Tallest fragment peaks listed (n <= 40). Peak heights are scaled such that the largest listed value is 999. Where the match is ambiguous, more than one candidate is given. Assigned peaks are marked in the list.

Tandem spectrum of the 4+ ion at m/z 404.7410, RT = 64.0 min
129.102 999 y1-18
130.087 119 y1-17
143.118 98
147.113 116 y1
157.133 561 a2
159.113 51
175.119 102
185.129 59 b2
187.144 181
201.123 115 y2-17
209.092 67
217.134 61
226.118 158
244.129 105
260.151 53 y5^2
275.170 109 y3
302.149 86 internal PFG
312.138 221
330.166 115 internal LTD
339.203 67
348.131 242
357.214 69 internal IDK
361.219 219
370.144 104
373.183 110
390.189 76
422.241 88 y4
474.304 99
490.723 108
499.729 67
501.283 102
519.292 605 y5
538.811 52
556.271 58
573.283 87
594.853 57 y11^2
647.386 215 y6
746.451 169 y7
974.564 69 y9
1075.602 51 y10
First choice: AIDKLTDIVKPFGAK (prob. 99%)
Calculated monoisotopic mass: 1614.9345 Da; Precursor error: +0.2 ppm; Matched intensity: 60%; Bond coverage: 10 of 14; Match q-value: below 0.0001; Protein: Aspartate--tRNA ligase 2 (aspS2, Q8DRV9); Position in protein: 333-347; Species: Streptococcus mutans; Order not shown by the fragments: A1-I2, D3-K4, D7-I8, G13-A14

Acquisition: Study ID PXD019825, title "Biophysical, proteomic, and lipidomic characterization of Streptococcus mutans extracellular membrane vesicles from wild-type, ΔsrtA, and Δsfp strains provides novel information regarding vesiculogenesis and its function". The sample was obtained from Streptococcus mutans serotype C. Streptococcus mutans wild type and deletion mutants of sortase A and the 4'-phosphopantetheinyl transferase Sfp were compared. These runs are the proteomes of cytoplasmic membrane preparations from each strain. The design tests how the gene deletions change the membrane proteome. Sample details: material: cytoplasmic membrane; medium: Terleckyj defined medium; genotype: srtA deletion. The protease here was trypsin. The spectra were recorded on Q Exactive HF.